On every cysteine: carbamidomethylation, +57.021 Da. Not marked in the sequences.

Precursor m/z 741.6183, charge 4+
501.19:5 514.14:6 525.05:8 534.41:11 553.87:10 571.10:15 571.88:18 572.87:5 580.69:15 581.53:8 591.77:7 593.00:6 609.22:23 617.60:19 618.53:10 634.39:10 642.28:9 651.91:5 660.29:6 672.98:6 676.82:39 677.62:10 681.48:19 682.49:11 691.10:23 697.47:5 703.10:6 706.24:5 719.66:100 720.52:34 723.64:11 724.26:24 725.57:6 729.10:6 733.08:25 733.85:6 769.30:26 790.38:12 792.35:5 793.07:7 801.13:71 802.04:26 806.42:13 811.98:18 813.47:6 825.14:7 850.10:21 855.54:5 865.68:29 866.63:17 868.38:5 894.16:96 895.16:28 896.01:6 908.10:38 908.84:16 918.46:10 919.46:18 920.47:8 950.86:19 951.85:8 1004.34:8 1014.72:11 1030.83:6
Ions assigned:
691.10	y11²⁺
719.66	y12²⁺ +G
801.13	y13²⁺ +Y
894.16	y15²⁺ +GE
950.86	y16²⁺ +L
1014.72	y17²⁺ +K
676.82	y17³⁺
908.10	y22³⁺
660.29	b5
514.14	b4-H2O
642.28	b5-H2O
617.60	y10²⁺ or b10²⁺
790.38	b6-NH3 or y6-NH3
865.68	y14²⁺ or b14²⁺
Call: QNCD(+14.02)QFEKLGEYGFQNALIVRYTR, 25%; QNCDQFE(+14.02)KLGEYGFQNALIVRYTR, 10%; anything else, 65%
Localization is not certain.
Neutral mass: 2962.444 Da

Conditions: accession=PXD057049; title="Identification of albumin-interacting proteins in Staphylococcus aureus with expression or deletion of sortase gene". The specimen is from Staphylococcus aureus. Conditions of this sample: genotype: wild type; treatment: albumin bait; extract: albumin pull-down. The proteins were cleaved with trypsin. These are CID spectra acquired on LTQ Orbitrap Elite. Fragment m/z values are accurate only to about 0.5.